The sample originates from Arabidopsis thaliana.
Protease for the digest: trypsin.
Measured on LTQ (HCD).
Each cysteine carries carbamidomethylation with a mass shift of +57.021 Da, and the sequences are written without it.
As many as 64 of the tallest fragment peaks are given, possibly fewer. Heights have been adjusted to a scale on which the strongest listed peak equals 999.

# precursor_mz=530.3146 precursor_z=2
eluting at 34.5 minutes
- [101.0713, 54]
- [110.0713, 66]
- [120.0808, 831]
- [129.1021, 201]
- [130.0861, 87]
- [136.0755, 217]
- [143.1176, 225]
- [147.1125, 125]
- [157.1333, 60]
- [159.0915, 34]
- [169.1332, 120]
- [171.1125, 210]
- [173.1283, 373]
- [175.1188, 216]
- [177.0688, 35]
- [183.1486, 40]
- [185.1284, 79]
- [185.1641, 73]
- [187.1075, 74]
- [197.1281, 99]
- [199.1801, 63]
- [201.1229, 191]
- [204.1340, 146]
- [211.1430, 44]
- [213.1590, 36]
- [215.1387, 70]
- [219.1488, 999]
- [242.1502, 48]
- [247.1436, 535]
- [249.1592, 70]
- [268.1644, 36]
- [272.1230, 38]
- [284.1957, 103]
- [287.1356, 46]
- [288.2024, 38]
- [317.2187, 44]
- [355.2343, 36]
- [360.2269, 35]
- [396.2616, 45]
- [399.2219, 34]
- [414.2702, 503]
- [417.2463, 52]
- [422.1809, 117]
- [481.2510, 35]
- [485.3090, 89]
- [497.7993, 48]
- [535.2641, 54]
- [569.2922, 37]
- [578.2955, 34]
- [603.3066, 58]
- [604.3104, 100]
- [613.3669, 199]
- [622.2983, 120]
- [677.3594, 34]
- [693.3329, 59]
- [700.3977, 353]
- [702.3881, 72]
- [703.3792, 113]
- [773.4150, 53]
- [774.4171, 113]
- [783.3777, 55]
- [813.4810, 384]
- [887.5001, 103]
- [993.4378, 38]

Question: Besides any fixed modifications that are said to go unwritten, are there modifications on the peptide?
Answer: No, none to report.

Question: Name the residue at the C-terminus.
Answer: K, lysine.

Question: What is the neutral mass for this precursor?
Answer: 1058.615 Da, which is the difference m/z − 1.00728 multiplied by 2.

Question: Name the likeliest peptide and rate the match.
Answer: FVLSGAAPLGK
Match confidence: 0.99

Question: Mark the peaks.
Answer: y1 (147.1125); y2 (204.1340); y3 (317.2187); y4 (414.2702); y5 (485.3090); y7 (613.3669); y8 (700.3977); y9 (813.4810); b2 (247.1436); b3 (360.2269); y1-H2O (129.1021); y1-NH3 (130.0861); y2-NH3 (187.1075); y4-H2O (396.2616); a2 (219.1488); int(LG-CO) (143.1176); int(LG) (171.1125); int(LS-CO) (173.1283); int(PL-CO) (183.1486); int(VL-CO) (185.1641); int(LS) (201.1229); int(PL) (211.1430); int(VL) (213.1590); int(PLG) (268.1644); int(SGAA) (287.1356); immonium F (120.0808)